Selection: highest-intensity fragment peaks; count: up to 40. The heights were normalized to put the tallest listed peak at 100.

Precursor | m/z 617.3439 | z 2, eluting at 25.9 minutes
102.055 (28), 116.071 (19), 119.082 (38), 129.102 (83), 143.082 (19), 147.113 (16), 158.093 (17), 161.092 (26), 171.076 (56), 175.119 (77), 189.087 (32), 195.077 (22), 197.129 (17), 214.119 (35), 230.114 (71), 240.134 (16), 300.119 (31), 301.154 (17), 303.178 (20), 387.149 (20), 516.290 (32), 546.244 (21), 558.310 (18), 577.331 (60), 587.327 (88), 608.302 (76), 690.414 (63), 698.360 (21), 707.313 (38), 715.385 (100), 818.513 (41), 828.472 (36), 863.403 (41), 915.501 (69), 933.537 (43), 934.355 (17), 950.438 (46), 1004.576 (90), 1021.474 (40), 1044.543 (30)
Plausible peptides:
* TQADKLTLTSR (confidence 99%)
Theoretical neutral mass: 1232.6725 Da
Error: +0.6 ppm
Share of listed intensity explained: 30%
Backbone bonds with an ion: 6 of 10
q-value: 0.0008
Protein match: Ornithine aminotransferase (OAT, A0A3Q2LQ87)
Position in protein: 103-113
Observed mass: 1232.673 Da
Peak identities: y1 at 175.119, y5 at 577.331, y6 at 690.414, y7 at 818.513, y8 at 933.537, y9 at 1004.576, b2 at 230.114, b3 at 301.154, y1-17 at 158.093, y10-17^2 at 558.310

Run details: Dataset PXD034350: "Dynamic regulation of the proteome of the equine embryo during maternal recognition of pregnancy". Species of origin: Equus caballus. Recorded for this sample: material: embryo (conceptus). The protease used was trypsin. Which instrument and fragmentation? Q Exactive HF and HCD.